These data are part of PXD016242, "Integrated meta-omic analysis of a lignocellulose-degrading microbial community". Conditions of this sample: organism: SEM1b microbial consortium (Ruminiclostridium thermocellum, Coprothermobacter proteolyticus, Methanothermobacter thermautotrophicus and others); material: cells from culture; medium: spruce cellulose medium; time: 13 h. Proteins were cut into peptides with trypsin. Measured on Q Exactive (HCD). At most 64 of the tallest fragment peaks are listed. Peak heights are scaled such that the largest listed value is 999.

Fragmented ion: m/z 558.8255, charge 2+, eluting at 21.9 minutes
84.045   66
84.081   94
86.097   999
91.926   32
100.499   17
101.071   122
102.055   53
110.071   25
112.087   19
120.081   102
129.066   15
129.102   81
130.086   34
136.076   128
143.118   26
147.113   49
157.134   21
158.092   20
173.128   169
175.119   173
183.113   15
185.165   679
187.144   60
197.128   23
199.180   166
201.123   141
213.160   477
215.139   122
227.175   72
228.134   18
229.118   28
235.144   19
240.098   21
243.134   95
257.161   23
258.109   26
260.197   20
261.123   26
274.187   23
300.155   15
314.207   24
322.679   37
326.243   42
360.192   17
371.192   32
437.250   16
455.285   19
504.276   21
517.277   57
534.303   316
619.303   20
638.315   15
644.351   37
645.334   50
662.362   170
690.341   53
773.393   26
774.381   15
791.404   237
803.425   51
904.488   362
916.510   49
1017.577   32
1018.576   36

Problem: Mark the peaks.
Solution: 175.119 [y1 +R]; 274.187 [y2 +V]; 437.250 [y3 +Y]; 534.303 [y4 +P]; 662.362 [y5 +Q]; 791.404 [y6 +E]; 904.488 [y7 +L]; 1017.577 [y8 +L]; 213.160 [b2 +VL]; 326.243 [b3 +L]; 455.285 [b4 +E]; 158.092 [y1-NH3]; 257.161 [y2-NH3]; 517.277 [y4-NH3]; 645.334 [y5-NH3]; 773.393 [y6-H2O]; 774.381 [y6-NH3]; 185.165 [a2]; 199.180 [internal LL-CO]; 215.139 [internal LE-CO]; 227.175 [internal LL]; 240.098 [internal EQ-H2O]; 243.134 [internal LE]; 258.109 [internal EQ]; 261.123 [internal PY]; 360.192 [internal PYV]; 371.192 [internal LEQ]; 84.045 [immonium E-H2O]; 86.097 [immonium L/I]; 101.071 [immonium Q]; 102.055 [immonium E]; 112.087 [immonium R-NH3]; 136.076 [immonium Y]; 1018.576 [y8 iso1]

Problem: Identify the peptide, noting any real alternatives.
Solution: VLLEQPYVR
ID confidence: 99%

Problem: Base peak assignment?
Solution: The peak at m/z 86.097 is the ion immonium L/I, which here means the immonium ion of leucine or isoleucine.